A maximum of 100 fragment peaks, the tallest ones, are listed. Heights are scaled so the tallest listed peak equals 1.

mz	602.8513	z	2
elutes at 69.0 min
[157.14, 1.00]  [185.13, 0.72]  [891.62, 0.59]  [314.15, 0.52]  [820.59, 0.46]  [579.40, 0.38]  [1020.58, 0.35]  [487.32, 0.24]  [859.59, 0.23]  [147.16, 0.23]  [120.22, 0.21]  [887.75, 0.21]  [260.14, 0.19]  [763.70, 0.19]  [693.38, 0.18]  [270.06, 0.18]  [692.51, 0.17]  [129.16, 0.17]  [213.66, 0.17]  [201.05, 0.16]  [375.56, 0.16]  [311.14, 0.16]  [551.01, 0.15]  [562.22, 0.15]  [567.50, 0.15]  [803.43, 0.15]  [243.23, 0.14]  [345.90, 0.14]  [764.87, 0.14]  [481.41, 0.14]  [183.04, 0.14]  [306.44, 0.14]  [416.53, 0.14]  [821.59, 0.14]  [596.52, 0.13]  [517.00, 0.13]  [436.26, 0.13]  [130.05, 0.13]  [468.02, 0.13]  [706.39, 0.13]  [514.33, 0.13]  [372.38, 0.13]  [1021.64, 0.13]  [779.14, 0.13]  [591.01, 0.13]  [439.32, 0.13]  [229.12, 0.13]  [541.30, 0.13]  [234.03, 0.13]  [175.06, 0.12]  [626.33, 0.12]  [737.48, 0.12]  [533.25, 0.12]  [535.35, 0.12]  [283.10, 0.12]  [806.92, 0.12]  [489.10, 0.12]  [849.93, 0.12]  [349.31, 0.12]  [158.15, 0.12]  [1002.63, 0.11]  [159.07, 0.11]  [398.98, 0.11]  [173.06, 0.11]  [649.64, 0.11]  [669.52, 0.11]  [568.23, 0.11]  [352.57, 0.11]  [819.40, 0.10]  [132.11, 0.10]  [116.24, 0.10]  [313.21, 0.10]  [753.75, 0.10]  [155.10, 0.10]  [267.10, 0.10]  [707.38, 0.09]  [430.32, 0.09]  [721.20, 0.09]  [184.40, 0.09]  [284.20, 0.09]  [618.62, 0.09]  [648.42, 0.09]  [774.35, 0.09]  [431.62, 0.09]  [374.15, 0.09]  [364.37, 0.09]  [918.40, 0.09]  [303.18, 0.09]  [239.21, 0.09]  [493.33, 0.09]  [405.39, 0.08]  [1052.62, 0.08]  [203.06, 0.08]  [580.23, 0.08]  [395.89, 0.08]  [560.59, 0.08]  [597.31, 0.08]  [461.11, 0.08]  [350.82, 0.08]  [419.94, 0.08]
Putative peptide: ALEAGALGYVLK
Estimated confidence: 99%
Modifications: none; Precursor error: +1.4 ppm; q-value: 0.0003; Measured neutral mass: 1203.688 Da; Residues the ladder does not order: G5-A6, G8-V10
Matched peaks: 147.16 [y1+]; 260.14 [y2+]; 579.40 [y5+]; 692.51 [y6+]; 820.59 [y8+]; 891.62 [y9+]; 1020.58 [y10+]; 567.50 [y11++]; 185.13 [b2+]; 314.15 [b3+]; 626.33 [b7+]; 129.16 [y1-H2O+]; 243.23 [y2-NH3+]; 1002.63 [y10-H2O+]; 157.14 [a2+]; 580.23 [y5+ isotope]; 821.59 [y8+ isotope]; 1021.64 [y10+ isotope]

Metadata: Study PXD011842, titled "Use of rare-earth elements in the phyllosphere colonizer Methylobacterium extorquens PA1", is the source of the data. Biological source: Methylorubrum extorquens PA1. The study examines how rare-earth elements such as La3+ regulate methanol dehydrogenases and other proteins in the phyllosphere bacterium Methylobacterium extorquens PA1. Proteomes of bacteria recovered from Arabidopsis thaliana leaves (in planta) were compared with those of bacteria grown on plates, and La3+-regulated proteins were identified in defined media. Conditions of this sample: strain: PA1; material: bacterial cells; setting: in planta (Arabidopsis thaliana phyllosphere). Proteins were digested with trypsin. Instrument: Orbitrap Fusion (fragmentation by HCD). The fragment scans are low resolution (about ±0.5 m/z).